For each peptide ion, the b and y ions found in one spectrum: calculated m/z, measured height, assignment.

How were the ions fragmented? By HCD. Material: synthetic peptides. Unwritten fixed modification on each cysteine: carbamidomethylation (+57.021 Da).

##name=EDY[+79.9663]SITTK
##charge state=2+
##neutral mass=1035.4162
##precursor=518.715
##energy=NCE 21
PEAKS
"147.113","15" "y1"
"245.077","4" "b2"
"248.160","44" "y2"
"349.208","100" "y3"
"396.681","2" "y6++"
"454.194","6" "y7++"
"462.292","16" "y4"
"549.324","20" "y5"
"792.354","19" "y6"
"907.381","5" "y7"

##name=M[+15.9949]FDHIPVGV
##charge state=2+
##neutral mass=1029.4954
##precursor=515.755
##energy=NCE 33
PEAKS
"118.086","33" "y1"
"175.108","60" "y2"
"274.176","5" "y3"
"295.111","4" "b2"
"330.644","9" "b5++"
"371.229","25" "y4"
"379.171","13" "b6++"
"410.138","7" "b3"
"484.313","1" "y5"
"547.197","74" "b4"
"660.281","100" "b5"
"757.334","11" "b6"
"856.402","15" "b7"
"883.467","2" "y8"
"913.424","6" "b8"

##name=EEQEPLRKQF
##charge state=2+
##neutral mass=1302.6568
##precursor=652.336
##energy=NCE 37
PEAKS
"166.086","5" "y1"
"259.092","8" "b2"
"294.145","1" "y2"
"387.151","6" "b3"
"394.742","9" "y6++"
"422.240","4" "y3"
"516.194","1" "b4"
"523.293","1" "y8++"
"569.796","4" "b9++"
"578.341","9" "y4"
"587.814","1" "y9++"
"691.425","5" "y5"
"788.478","100" "y6"
"917.520","24" "y7"
"1010.527","9" "b8"
"1045.579","15" "y8"

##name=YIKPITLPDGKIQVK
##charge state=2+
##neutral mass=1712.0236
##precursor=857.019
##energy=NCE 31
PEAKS
"147.113","8" "y1"
"246.181","5" "y2"
"277.155","13" "b2"
"374.240","6" "y3"
"405.250","3" "b3"
"442.764","2" "y8++"
"487.324","6" "y4"
"502.302","4" "b4"
"615.386","4" "b5"
"654.898","27" "y12++"
"672.440","18" "y6"
"716.434","3" "b6"
"718.945","44" "y13++"
"783.966","3" "b14++"
"787.467","2" "y7"
"829.518","7" "b7"
"884.520","53" "y8"
"997.604","11" "y9"
"1041.598","2" "b9"
"1098.652","16" "y10"
"1211.736","5" "y11"
"1226.714","2" "b11"
"1308.789","100" "y12"
"1339.798","2" "b12"
"1436.884","5" "y13"

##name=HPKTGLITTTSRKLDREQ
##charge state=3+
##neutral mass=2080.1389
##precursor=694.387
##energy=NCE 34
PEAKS
"147.076","14" "y1"
"235.119","76" "b2"
"363.214","2" "b3"
"432.220","27" "y3"
"516.283","7" "y8++"
"547.247","2" "y4"
"667.855","7" "y11++"
"724.397","12" "y12++"
"780.939","5" "y13++"
"788.426","6" "y6"
"809.450","30" "y14++"
"859.973","100" "y15++"
"924.021","67" "y16++"
"972.547","88" "y17++"

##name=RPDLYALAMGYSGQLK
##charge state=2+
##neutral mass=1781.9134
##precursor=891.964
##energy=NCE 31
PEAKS
"147.113","30" "y1"
"254.161","16" "b2"
"260.197","30" "y2"
"369.188","38" "b3"
"445.277","15" "y4"
"482.272","4" "b4"
"532.309","17" "y5"
"544.781","9" "b10++"
"669.829","5" "b12++"
"716.373","10" "b6"
"752.394","19" "y7"
"818.911","4" "b15++"
"829.457","22" "b7"
"883.434","100" "y8"
"900.494","26" "b8"
"954.471","14" "y9"
"1031.534","27" "b9"
"1067.555","3" "y10"
"1088.556","26" "b10"
"1138.593","4" "y11"
"1251.619","20" "b11"
"1338.651","5" "b12"
"1395.673","9" "b13"
"1414.740","13" "y13"
"1523.731","21" "b14"
"1626.820","3" "y15"
"1636.815","9" "b15"

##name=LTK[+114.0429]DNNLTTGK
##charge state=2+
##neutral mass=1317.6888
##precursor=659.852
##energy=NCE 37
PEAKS
"147.113","21" "y1"
"204.134","61" "y2"
"215.139","14" "b2"
"305.182","73" "y3"
"406.230","72" "y4"
"457.277","8" "b3"
"519.314","20" "y5"
"552.786","15" "y9++"
"572.304","3" "b4"
"603.310","17" "y10++"
"633.357","15" "y6"
"686.347","6" "b5"
"747.400","38" "y7"
"800.390","13" "b6"
"862.427","100" "y8"
"1104.564","24" "y9"
"1205.612","8" "y10"

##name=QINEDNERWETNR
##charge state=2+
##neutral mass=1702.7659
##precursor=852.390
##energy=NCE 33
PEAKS
"175.119","29" "y1"
"242.150","8" "b2"
"289.162","6" "y2"
"390.210","33" "y3"
"431.220","10" "y6++"
"519.252","8" "y4"
"552.763","100" "y8++"
"610.276","21" "y9++"
"674.797","6" "y10++"
"705.331","23" "y5"
"731.819","6" "y11++"
"788.361","8" "y12++"
"861.433","8" "y6"
"999.449","8" "b8"
"1104.518","6" "y8"
"1185.528","2" "b9"
"1314.571","12" "b10"
"1529.661","6" "b12"

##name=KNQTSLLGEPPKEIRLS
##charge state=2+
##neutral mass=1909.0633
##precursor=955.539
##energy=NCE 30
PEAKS
"243.145","4" "b2"
"371.204","6" "b3"
"375.235","5" "y3"
"470.285","1" "y8++"
"472.251","3" "b4"
"488.319","19" "y4"
"559.283","4" "b5"
"617.362","6" "y5"
"672.367","8" "b6"
"745.457","1" "y6"
"768.425","5" "b14++"
"770.441","1" "y14++"
"785.452","14" "b7"
"834.470","5" "y15++"
"842.509","8" "y7"
"846.476","5" "b15++"
"891.491","13" "y16++"
"903.018","5" "b16++"
"939.562","100" "y8"
"971.516","28" "b9"
"1068.605","8" "y9"
"1125.626","44" "y10"
"1238.710","18" "y11"
"1351.794","6" "y12"
"1422.759","2" "b13"
"1438.826","4" "y13"
"1539.874","1" "y14"

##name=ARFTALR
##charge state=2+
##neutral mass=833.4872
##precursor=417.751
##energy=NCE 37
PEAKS
"175.119","100" "y1"
"228.146","17" "b2"
"288.203","6" "y2"
"359.240","19" "y3"
"375.214","3" "b3"
"382.232","5" "y6++"
"460.288","44" "y4"
"476.262","18" "b4"
"547.299","71" "b5"
"607.356","86" "y5"
"660.383","16" "b6"

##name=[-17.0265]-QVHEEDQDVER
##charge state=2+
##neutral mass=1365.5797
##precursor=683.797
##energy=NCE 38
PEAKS
"175.119","62" "y1"
"211.108","1" "b2"
"304.162","11" "y2"
"348.167","100" "b3"
"403.230","53" "y3"
"477.209","30" "b4"
"518.257","11" "y4"
"578.747","19" "y9++"
"606.252","9" "b5"
"646.315","35" "y5"
"721.279","10" "b6"
"761.342","26" "y6"
"849.337","3" "b7"
"890.385","44" "y7"
"964.364","9" "b8"
"1019.428","49" "y8"
"1156.487","3" "y9"